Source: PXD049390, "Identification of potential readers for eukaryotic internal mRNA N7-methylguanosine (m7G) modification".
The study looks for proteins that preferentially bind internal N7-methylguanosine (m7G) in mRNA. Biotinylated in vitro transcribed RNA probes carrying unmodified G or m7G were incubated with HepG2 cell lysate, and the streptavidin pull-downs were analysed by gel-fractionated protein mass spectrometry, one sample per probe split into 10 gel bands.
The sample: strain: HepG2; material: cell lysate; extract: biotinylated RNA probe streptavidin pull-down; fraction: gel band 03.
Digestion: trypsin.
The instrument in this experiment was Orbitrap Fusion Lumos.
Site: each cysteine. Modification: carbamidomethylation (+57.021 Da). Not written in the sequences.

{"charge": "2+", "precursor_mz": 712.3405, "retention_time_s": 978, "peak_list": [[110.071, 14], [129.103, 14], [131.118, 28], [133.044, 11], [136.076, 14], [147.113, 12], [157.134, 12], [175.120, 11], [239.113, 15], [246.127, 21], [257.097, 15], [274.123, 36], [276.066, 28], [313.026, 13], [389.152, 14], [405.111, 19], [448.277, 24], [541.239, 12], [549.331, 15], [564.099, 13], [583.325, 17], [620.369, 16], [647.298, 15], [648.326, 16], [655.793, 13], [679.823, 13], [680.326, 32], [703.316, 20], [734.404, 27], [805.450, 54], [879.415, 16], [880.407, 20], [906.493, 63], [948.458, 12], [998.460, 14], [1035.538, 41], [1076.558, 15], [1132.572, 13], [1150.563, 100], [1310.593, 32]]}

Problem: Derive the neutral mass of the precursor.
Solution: It is 1422.666 Da, since (m/z − 1.00728) × 2 gives that value.

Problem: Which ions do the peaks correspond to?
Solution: 147.11 y1, 448.28 y4, 549.33 y5, 620.37 y6, 734.40 y7, 805.45 y8, 906.49 y9, 1035.54 y10, 1150.56 y11, 1310.59 y12, 655.79 y12++, 274.12 b2, 389.15 b3, 129.10 y1-H2O, 647.30 y12-NH3++, 246.13 a2, 276.07 internal CD, 405.11 internal CDE, 133.04 immonium C(cam)

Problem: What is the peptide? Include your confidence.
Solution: ICDETANATSTLK
P(correct): 99%
Runners-up: none found

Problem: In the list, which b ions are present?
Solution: b2 and b3.

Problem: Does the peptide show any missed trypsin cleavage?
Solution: Missed cleavages: none.

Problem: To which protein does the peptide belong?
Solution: Transcription termination factor 1 (TTF1, Q15361), residues 72 to 84.